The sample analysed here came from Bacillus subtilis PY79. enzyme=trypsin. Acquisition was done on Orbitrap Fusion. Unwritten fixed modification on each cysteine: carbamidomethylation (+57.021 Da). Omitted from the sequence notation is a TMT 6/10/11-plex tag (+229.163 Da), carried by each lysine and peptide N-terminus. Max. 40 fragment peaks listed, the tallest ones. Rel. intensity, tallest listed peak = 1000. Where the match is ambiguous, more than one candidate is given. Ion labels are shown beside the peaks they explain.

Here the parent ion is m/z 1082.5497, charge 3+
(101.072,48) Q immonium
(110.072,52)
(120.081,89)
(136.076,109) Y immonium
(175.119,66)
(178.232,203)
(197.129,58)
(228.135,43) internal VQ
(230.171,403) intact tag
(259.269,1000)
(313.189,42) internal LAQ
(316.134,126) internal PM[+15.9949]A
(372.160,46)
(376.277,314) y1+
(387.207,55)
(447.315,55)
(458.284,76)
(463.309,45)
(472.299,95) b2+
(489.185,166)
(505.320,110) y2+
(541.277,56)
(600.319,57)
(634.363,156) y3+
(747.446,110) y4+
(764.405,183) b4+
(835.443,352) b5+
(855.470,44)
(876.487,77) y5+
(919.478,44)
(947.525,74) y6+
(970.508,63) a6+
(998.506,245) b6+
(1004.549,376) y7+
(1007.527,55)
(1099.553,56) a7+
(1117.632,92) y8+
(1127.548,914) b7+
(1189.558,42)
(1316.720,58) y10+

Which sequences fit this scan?
LEYEAYEPM[+15.9949]AVQM[+15.9949]LAQIGAEIEEK
Confidence: 99%